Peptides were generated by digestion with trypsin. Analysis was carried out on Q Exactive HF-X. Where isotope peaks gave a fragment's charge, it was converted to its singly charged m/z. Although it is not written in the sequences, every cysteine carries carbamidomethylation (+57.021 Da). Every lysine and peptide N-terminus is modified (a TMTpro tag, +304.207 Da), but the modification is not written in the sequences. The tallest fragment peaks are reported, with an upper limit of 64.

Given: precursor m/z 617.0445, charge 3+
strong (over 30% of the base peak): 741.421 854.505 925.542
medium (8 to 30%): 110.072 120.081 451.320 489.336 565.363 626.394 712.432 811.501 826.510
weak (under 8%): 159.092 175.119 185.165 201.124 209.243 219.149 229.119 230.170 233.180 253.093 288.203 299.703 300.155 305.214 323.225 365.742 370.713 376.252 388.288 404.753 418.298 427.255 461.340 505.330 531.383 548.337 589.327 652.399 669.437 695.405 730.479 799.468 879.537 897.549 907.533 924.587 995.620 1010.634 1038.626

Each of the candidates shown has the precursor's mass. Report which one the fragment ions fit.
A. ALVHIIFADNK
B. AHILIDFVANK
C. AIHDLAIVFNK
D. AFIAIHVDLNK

It is C, AIHDLAIVFNK. Count the b and y ions that match: 4 for A, 4 for B, 13 for C and 3 for D.

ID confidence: 99%
Interpreted peaks:
451.320 y1
565.363 y2
712.432 y3
811.501 y4
924.587 y5
995.620 y6
376.252 b1
489.336 b2
626.394 b3
741.421 b4
854.505 b5
925.542 b6
1038.626 b7
548.337 y2-NH3
695.405 y3-NH3
907.533 b6-H2O
461.340 a2
826.510 a5
897.549 a6
1010.634 a7
201.124 int DL-CO
229.119 int DL
253.093 int HD
300.155 int DLA
110.072 immonium H
120.081 immonium F
305.214 cleaved tag